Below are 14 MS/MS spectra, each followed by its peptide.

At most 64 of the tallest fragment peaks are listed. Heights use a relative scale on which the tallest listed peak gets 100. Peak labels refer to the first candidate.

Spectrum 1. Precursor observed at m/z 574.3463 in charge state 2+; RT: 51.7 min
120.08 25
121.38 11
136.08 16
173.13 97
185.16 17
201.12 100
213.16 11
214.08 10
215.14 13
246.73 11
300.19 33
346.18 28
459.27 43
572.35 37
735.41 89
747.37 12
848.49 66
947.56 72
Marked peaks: 346.18 y4+ | 459.27 y5+ +L | 572.35 y6+ +L | 735.41 y7+ +Y | 848.49 y8+ +I | 947.56 y9+ +V | 201.12 b2+ +TV | 300.19 b3+ +V | 173.13 a2+ | 185.16 int VI-CO | 213.16 int VI | 136.08 Y immonium
Call: TVVIYLLGGGR
Est. probability: 99%
Runners-up: nothing close
Protein match: Protein arginine N-methyltransferase 5 (prmt-5, P46580); Order taken from the database: T1-V2, G8-R11

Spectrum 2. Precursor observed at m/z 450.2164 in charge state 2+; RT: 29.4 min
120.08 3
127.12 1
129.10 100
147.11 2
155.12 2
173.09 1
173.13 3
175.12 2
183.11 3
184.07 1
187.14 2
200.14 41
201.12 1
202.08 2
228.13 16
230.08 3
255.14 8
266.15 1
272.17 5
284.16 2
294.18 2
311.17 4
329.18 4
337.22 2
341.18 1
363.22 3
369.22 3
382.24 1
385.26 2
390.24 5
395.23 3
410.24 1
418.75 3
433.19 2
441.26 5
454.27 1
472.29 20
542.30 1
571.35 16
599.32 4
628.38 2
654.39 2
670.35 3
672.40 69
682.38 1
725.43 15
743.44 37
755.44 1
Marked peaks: 147.11 y1+ +K | 294.18 y2+ +F | 395.23 y3+ +T | 542.30 y4+ +F | 599.32 y5+ +G | 670.35 y6+ +A | 230.08 b2+ +ND | 129.10 y1-H2O+ | 202.08 a2+ | 120.08 F immonium
Call: NDAGFTFK
Est. probability: 90%
Runners-up: nothing close
Protein match: Eukaryotic translation initiation factor 3 subunit D (eif-3.D, P30642); Order taken from the database: N1-D2

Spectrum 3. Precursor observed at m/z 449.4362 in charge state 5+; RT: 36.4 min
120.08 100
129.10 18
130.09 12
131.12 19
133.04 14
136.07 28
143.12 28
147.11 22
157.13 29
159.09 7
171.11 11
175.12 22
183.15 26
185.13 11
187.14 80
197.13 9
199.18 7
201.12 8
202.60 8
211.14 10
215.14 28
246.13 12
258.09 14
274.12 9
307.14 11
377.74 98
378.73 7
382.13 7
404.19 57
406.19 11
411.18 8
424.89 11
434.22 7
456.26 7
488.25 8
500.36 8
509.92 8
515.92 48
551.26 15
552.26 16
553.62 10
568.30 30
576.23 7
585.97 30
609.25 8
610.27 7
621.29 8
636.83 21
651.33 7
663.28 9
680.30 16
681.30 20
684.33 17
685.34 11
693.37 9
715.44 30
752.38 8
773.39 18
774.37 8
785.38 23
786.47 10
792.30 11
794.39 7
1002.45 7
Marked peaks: 175.12 y1+ +R | 377.74 y6++ | 568.30 y9++ +HED | 636.83 y10++ +H | 424.89 y10+++ | 693.37 y11++ +L | 773.39 y12++ +C[Carbamidomethyl] | 515.92 y12+++ | 553.62 y13+++ +I | 585.97 y14+++ +P | 215.14 b2+ +TL | 488.25 b4+ +LC[Carbamidomethyl] | 197.13 b2-H2O+ | 187.14 a2+ | 382.13 int HED | 411.18 int C[Carbamidomethyl]LH | 133.04 C(cam) immonium
Call: TLLC[Carbamidomethyl]PIC[Carbamidomethyl]LHHEDLRPNVR
Est. probability: 99%
Runners-up: nothing close
Protein match: C2H2-type domain-containing protein (row-1, A5JYT9); Order taken from the database: T1-L2, L3-C4, H10-D12, L13-V17

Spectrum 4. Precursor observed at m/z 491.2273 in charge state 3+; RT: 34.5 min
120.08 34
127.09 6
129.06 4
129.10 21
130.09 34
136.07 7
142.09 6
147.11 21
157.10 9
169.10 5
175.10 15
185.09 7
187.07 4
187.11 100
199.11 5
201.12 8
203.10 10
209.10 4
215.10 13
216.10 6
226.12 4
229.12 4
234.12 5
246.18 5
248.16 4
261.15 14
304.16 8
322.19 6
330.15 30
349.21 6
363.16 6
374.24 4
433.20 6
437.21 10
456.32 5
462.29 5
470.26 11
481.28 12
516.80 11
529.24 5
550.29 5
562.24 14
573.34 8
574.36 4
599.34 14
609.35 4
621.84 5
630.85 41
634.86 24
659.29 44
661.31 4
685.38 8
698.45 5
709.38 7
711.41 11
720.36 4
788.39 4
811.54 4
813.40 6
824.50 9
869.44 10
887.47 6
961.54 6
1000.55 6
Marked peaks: 304.16 y2+ +ER | 433.20 y3+ +E | 562.24 y4+ +E | 659.29 y5+ +P | 330.15 y5++ | 216.10 b2+ +TN | 363.16 b3+ +F | 120.08 F immonium
Call: TNFTTFTPEEER
Est. probability: 99%
Runners-up: nothing close
Protein match: DNA replication licensing factor mcm-5 (mcm-5, Q21902); Order taken from the database: T1-N2, T4-T7, E11-R12

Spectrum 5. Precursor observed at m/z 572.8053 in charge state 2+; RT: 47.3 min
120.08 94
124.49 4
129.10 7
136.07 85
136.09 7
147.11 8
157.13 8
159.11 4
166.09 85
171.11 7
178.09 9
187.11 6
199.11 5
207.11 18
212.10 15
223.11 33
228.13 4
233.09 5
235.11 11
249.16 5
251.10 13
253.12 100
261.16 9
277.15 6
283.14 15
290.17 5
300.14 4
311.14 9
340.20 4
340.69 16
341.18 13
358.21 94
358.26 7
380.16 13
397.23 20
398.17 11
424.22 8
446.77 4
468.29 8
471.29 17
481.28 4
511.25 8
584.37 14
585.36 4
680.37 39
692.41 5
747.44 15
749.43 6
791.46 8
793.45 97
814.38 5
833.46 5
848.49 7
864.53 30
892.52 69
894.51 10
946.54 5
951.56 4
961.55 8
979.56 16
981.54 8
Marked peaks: 147.11 y1+ +K | 261.16 y2+ +N | 358.21 y3+ +P | 471.29 y4+ +I | 584.37 y5+ +L | 747.44 y6+ +Y | 894.51 y7+ +F | 981.54 y8+ +S | 251.10 b2+ +YS | 398.17 b3+ +F | 129.10 y1-H2O+ | 340.20 y3-H2O+ | 341.18 y3-NH3+ | 233.09 b2-H2O+ | 380.16 b3-H2O+ | 223.11 a2+ | 424.22 int FYL | 120.08 F immonium | 136.07 Y immonium
Call: YSFYLIPNK
Est. probability: 99%
Runners-up: nothing close
Protein match: DUF3453 domain-containing protein (symk-1, O16929); Order taken from the database: none

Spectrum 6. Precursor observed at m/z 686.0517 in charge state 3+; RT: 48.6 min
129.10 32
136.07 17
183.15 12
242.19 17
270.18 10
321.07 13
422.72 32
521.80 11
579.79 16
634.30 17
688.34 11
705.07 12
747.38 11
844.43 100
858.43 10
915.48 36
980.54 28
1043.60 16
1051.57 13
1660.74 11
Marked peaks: 634.30 y6+ | 747.38 y7+ +L | 844.43 y8+ +P | 422.72 y8++ | 915.48 y9+ +A | 242.19 b2+ +IK | 521.80 b9++ | 129.10 y1-H2O+ | 136.07 Y immonium
Call: IKIPGLYEQVAPLSAAEEK
Est. probability: 90%
Runners-up: nothing close
Protein match: Peptidase M20 dimerisation domain-containing protein (pes-9, O18000); Order taken from the database: I1-K2, I3-Q9, S14-K19

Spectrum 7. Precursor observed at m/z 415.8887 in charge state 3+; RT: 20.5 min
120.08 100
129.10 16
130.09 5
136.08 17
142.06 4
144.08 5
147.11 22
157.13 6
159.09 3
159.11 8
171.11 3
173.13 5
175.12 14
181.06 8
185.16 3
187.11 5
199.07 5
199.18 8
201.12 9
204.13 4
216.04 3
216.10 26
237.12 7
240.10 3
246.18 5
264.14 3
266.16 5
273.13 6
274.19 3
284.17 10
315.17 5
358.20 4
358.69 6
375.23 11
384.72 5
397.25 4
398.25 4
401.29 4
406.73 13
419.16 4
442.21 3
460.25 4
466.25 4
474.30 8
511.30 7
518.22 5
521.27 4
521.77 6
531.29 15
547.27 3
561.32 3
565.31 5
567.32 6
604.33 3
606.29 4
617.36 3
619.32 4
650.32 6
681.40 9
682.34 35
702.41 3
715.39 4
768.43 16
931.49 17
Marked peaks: 147.11 y1+ +K | 284.17 y2+ +H | 397.25 y3+ +L | 511.30 y4+ +N | 681.40 y6+ +GI | 768.43 y7+ +S | 384.72 y7++ | 931.49 y8+ +Y | 466.25 y8++ | 187.11 b2+ +VS | 315.17 b3+ +Q | 129.10 y1-H2O+ | 130.09 y1-NH3+ | 266.16 y2-H2O+ | 521.27 y9-H2O++ | 521.77 y9-NH3++ | 159.11 a2+ | 136.08 Y immonium
Call: VSQYSGINLHK
Est. probability: 90%
Runners-up: nothing close
Protein match: Probable protein phosphatase 2C T23F11.1 (ppm-2, P49596); Order taken from the database: V1-S2, G6-I7

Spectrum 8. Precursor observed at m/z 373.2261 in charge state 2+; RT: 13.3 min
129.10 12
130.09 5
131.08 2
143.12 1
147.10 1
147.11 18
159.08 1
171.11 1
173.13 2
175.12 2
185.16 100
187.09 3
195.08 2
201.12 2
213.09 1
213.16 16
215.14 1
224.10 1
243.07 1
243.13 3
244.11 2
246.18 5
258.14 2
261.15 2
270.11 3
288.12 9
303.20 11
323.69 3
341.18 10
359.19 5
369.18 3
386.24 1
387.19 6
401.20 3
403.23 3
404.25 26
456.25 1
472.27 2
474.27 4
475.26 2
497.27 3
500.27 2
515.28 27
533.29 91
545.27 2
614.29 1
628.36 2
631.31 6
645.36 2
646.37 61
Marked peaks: 147.11 y1+ +K | 246.18 y2+ +V | 303.20 y3+ +G | 404.25 y4+ +T | 533.29 y5+ +E | 646.37 y6+ +I | 323.69 y6++ | 213.16 b2+ +VI | 500.27 b5+ +ETG | 129.10 y1-H2O+ | 130.09 y1-NH3+ | 386.24 y4-H2O+ | 515.28 y5-H2O+ | 258.14 y5-H2O++ | 628.36 y6-H2O+ | 185.16 a2+ | 472.27 a5+ | 131.08 int TG-CO | 159.08 int TG | 215.14 int IE-CO | 243.13 int IE | 270.11 int ETG-H2O | 288.12 int ETG | 387.19 int ETGV | 401.20 int IETG
Call: VIETGVK
Est. probability: 99%
Runners-up: nothing close
Protein match: CSD domain-containing protein (cey-4, G5EDV3); Order taken from the database: none

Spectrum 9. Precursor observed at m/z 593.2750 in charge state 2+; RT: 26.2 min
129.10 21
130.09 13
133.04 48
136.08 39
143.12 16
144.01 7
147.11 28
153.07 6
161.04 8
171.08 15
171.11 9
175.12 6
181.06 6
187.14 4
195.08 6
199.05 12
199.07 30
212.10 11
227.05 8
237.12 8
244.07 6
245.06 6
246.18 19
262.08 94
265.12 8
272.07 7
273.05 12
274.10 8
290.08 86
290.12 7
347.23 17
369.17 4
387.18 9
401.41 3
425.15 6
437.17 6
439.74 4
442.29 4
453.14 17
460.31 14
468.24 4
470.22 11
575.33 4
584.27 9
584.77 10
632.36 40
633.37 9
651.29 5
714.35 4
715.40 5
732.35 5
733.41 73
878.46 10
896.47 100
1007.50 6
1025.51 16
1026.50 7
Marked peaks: 147.11 y1+ +K | 246.18 y2+ +V | 347.23 y3+ +T | 460.31 y4+ +L | 632.36 y6+ +GD | 733.41 y7+ +T | 896.47 y8+ +Y | 1025.51 y9+ +E | 290.08 b2+ +C[Carbamidomethyl]E | 453.14 b3+ +Y | 129.10 y1-H2O+ | 130.09 y1-NH3+ | 715.40 y7-H2O+ | 878.46 y8-H2O+ | 439.74 y8-H2O++ | 1007.50 y9-H2O+ | 272.07 b2-H2O+ | 133.04 a1+ | 262.08 a2+ | 425.15 a3+ | 584.27 prec-H2O++ | 584.77 prec-NH3++ | 237.12 int YT-CO | 265.12 int YT | 274.10 int TGD | 387.18 int TGDL | 437.17 int YTGD | 136.08 Y immonium
Call: C[Carbamidomethyl]EYTGDLTVK
Est. probability: 99%
Runners-up: nothing close
Protein match: UPF0375 protein ule-4 (ule-4, O62053); Order taken from the database: G5-D6

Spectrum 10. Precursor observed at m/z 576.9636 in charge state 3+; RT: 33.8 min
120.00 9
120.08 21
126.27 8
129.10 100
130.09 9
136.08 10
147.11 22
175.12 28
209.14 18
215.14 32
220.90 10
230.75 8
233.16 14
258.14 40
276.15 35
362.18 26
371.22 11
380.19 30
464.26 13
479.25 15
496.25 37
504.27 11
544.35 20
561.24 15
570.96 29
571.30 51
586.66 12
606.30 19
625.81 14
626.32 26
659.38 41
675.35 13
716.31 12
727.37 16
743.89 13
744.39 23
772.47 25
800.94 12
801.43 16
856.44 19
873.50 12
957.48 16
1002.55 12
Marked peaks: 147.11 y1+ +K | 276.15 y2+ +E | 504.27 y4+ +LD | 625.81 y10++ | 675.35 y11++ +V | 743.89 y12++ +H | 496.25 y12+++ | 380.19 b3+ +EIH | 727.37 b12++ | 129.10 y1-H2O+ | 130.09 y1-NH3+ | 258.14 y2-H2O+ | 744.39 y6-NH3+ | 362.18 b3-H2O+ | 215.14 a2+ | 570.96 prec-H2O+++ | 120.08 F immonium
Call: EIHVFIDNEKLDEK
Est. probability: 90%
Runners-up: nothing close
Protein match: Xaa-Pro aminopeptidase app-1 (app-1, O44750); Order taken from the database: E1-I2, F5-K10, L11-D12

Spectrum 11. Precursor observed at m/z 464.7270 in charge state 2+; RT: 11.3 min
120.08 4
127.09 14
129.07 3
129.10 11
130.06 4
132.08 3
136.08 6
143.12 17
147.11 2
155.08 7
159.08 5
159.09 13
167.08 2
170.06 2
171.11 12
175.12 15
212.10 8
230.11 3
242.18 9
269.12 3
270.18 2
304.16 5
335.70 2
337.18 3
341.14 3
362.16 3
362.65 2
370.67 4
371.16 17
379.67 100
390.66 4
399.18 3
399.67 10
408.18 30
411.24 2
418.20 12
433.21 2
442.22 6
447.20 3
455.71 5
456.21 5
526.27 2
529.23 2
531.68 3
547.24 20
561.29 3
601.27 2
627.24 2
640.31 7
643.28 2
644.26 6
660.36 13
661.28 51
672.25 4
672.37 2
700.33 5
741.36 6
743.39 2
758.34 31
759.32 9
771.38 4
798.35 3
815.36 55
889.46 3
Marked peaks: 175.12 y1+ +R | 304.16 y2+ +E | 418.20 y3+ +N | 547.24 y4+ +E | 661.28 y5+ +N | 758.34 y6+ +P | 379.67 y6++ | 815.36 y7+ +G | 408.18 y7++ | 171.11 b2+ +LG | 529.23 y4-H2O+ | 643.28 y5-H2O+ | 644.26 y5-NH3+ | 370.67 y6-H2O++ | 371.16 y6-NH3++ | 399.18 y7-H2O++ | 399.67 y7-NH3++ | 143.12 a2+ | 456.21 prec-NH3++ | 127.09 int GP-CO | 155.08 int GP | 212.10 int PN | 269.12 int GPN | 341.14 int PNE
Call: LGPNENER
Est. probability: 99%
Runners-up: nothing close
Order taken from the database: none

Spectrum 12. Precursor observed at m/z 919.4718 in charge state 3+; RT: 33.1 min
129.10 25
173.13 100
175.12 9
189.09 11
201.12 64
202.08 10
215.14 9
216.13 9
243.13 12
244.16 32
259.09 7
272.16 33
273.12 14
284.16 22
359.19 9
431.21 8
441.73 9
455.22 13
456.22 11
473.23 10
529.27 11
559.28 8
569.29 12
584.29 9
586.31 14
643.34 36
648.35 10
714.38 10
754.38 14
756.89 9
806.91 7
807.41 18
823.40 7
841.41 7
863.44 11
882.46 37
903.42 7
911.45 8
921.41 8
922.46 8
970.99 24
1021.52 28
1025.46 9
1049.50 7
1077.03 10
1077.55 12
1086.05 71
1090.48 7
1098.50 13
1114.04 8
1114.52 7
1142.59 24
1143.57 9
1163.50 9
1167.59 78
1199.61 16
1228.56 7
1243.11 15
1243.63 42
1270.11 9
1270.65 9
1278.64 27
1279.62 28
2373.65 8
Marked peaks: 244.16 y2+ +PK | 643.34 y6+ | 714.38 y7+ +A | 882.46 y9+ +PA | 441.73 y9++ | 1167.59 y12+ +PST | 584.29 y12++ | 648.35 y13++ +K | 806.91 y16++ +TES | 863.44 y17++ +L | 970.99 y19++ +SQ | 1021.52 y20++ +T | 1086.05 y21++ +E | 1142.59 y22++ +I | 1199.61 y23++ +N | 1243.11 y24++ +S | 1278.64 y25++ +A | 201.12 b2+ +SI | 272.16 b3+ +A | 359.19 b4+ +S | 473.23 b5+ +N | 586.31 b6+ +I | 903.42 b9+ +ETS | 129.10 y1-H2O+ | 529.27 y5-NH3+ | 1077.03 y21-H2O++ | 1077.55 y21-NH3++ | 1270.11 y25-NH3++ | 455.22 b5-H2O+ | 456.22 b5-NH3+ | 569.29 b6-NH3+ | 173.13 a2+ | 189.09 int TS | 202.08 int SN | 215.14 int LT | 216.13 int SK | 243.13 int IE | 273.12 int ASN | 431.21 int IETS
Call: SIASNIETSQLTESKPSTPAAPSSQPK
Est. probability: 99%
Runners-up: nothing close
Protein match: Nuclear pore complex protein 14 (npp-14, Q17602); Order taken from the database: S1-I2, T12-S14, P16-T18, P19-A20, P22-Q25, P26-K27

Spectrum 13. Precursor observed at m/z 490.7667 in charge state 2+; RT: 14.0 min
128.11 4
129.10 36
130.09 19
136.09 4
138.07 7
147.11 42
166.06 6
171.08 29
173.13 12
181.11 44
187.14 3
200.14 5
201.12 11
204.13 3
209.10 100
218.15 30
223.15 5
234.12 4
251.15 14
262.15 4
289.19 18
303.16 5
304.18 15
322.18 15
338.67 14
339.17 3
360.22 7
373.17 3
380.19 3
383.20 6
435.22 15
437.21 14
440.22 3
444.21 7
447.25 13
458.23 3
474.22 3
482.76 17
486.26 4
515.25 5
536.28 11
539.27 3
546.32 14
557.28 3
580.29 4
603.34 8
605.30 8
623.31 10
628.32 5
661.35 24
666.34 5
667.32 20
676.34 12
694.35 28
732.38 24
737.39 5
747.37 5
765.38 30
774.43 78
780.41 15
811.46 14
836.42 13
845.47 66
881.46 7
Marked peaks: 147.11 y1+ +K | 204.13 y2+ +G | 580.29 y6+ | 667.32 y7+ +S | 780.41 y8+ +I | 881.46 y9+ +T | 201.12 b2+ +VT | 129.10 y1-H2O+ | 130.09 y1-NH3+ | 173.13 a2+
Call: VTISTSSTGK
Est. probability: 90%
Runners-up: nothing close
Protein match: Sec1 family domain-containing protein 1 (sly-1, Q20364); Order taken from the database: T5-T8

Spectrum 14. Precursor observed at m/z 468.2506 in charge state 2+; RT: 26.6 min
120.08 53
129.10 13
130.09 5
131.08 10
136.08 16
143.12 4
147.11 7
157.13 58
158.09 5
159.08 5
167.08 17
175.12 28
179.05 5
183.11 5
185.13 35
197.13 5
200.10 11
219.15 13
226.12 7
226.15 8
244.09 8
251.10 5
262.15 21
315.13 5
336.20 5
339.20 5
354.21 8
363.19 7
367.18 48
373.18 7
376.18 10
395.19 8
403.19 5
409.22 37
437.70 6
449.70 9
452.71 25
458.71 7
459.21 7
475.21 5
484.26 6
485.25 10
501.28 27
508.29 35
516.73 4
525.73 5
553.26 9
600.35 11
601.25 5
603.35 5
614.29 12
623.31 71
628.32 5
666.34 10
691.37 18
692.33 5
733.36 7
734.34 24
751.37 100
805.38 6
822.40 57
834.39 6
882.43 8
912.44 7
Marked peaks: 175.12 y1+ +R | 262.15 y2+ +S | 409.22 y3+ +F | 508.29 y4+ +V | 623.31 y5+ +D | 751.37 y6+ +Q | 822.40 y7+ +A | 185.13 b2+ +LA | 158.09 y1-NH3+ | 733.36 y6-H2O+ | 734.34 y6-NH3+ | 367.18 y6-H2O++ | 805.38 y7-NH3+ | 403.19 y7-NH3++ | 157.13 a2+ | 200.10 int AQ | 244.09 int QD | 315.13 int AQD | 120.08 F immonium
Call: LAQDVFSR
Est. probability: 99%
Runners-up: nothing close
Protein match: Folliculin (flcn-1, S6FMZ4); Order taken from the database: none

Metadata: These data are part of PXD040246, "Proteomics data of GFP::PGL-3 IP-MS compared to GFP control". The sample was prepared from Caenorhabditis elegans. Sample conditions: material: embryos; treatment: heat stress (26 °C); extract: GFP-Trap immunoprecipitation. Digestion of the proteins employed trypsin. Acquired on Orbitrap Exploris 480 with HCD.